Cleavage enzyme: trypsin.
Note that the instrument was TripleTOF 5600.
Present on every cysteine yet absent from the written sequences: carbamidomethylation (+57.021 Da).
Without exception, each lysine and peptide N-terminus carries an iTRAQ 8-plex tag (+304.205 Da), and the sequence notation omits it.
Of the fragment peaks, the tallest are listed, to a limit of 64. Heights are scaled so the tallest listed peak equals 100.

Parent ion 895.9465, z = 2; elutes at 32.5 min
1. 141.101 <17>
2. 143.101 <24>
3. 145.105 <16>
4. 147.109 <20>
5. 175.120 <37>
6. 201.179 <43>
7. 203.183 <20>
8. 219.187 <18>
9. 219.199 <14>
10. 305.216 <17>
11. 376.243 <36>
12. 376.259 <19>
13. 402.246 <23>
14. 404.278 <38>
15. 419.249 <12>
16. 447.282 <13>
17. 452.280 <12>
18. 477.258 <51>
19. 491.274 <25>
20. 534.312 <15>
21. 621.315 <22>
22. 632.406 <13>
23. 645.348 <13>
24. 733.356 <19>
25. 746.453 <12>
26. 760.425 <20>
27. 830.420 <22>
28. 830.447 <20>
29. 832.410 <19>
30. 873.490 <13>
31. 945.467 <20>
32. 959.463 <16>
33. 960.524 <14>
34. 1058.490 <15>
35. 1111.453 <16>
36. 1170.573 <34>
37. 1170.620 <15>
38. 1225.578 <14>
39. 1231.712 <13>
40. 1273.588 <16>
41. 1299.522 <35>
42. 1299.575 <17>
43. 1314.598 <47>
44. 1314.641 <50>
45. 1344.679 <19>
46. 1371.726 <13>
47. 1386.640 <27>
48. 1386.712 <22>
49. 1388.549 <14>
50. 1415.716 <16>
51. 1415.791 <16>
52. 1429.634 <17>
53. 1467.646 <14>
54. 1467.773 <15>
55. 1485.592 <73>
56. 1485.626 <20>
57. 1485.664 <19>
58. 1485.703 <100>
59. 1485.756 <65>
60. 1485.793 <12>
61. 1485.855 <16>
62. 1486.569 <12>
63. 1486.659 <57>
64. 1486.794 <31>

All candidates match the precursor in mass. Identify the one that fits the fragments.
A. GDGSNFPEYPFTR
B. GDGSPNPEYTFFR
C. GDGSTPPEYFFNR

Option B, GDGSPNPEYTFFR. Matched b and y ion counts: 6 for A, 10 for B and 6 for C.

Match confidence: 90%
Identified fragments:
477.258 b2
1314.598 y11
175.120 y1
1170.573 y9
621.315 b4
832.410 b6
733.356 y5
1429.634 y12
959.463 y7
1058.490 b8